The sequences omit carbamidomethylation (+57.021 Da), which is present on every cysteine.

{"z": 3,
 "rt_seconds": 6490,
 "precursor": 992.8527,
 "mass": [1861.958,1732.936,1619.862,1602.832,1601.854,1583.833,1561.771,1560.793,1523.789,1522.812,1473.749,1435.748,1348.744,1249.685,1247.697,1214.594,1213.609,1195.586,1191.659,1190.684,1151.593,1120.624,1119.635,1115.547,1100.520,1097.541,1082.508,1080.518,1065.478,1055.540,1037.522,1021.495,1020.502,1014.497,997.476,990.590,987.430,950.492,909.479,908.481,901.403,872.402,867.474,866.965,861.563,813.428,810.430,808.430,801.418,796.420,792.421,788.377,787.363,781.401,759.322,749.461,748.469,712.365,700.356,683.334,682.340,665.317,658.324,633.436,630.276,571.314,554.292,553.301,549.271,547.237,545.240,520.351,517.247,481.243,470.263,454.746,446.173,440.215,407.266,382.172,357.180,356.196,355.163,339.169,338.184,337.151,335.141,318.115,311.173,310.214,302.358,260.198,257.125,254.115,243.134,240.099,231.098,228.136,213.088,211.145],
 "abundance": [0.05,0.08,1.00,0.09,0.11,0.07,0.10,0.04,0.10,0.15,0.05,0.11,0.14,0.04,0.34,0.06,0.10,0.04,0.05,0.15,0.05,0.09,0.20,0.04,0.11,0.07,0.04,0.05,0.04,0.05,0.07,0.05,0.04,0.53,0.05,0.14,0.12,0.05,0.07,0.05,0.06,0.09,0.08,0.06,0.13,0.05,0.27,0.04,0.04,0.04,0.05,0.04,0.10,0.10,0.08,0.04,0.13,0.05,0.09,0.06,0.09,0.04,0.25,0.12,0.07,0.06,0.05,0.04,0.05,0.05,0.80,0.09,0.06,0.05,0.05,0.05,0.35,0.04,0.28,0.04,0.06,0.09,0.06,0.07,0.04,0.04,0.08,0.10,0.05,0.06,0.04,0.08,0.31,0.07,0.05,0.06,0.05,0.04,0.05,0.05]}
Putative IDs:
1. (+42.01)-M(+15.99)QQVLENLTELPSSTGAEEIDLIFLK, probability 0.99
Formula: C131H214N30O46S | Theoretical neutral mass: 2975.5049 Da | Backbone bonds with an ion: 22 of 25 | Protein: Protein PALS2 (PALS2, Q9NZW5) | Protein's organism: Homo sapiens | Stretches of unproven order: M1-Q2, E19-I20, L25-K26
Peak assignments:
- 260.20: y2
- 407.27: y3
- 520.35: y4
- 633.44: y5
- 748.47: y6
- 990.59: y8
- 1119.64: y9
- 1190.68: y10
- 1247.70: y11
- 1348.74: y12
- 1435.75: y13
- 1522.81: y14
- 1619.86: y15
- 810.43: y15++
- 1732.94: y16
- 866.97: y16++
- 1861.96: y17
- 318.12: b2
- 446.17: b3
- 545.24: b4
- 658.32: b5
- 787.36: b6
- 901.40: b7
- 1014.50: b8
- 1115.55: b9
- 1601.85: y15-H2O
- 1602.83: y15-NH3
- 801.42: y15-H2O++
- 1151.59: y21-NH3++
- 254.12: b2-CH4SO
- 382.17: b3-CH4SO
- 481.24: b4-CH4SO
- 950.49: b8-CH4SO
- 997.48: b8-NH3
- 1097.54: b9-H2O
- 517.25: a4
- 211.15: internal LP
- 213.09: internal TE-H2O
- 228.14: internal QV
- 231.10: internal TE
- 243.13: internal LE
- 257.13: internal QQ
- 339.17: internal LEN-H2O
- 356.20: internal QQV
- 357.18: internal LEN
- 470.26: internal QVLE
- 867.47: y16++ isotope

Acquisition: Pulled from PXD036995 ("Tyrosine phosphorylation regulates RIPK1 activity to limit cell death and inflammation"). The sample is from Homo sapiens. The study asks how tyrosine phosphorylation of RIPK1 regulates TNF-induced cell death and inflammation. For the proteomics part, Flag-tagged human RIPK1 was overexpressed in HEK293T cells and immunoprecipitated to identify associated proteins, including candidate kinases, by LC-MS/MS of excised gel bands. The peptides result from digestion with trypsin. Data were collected with HCD fragmentation on Orbitrap Fusion.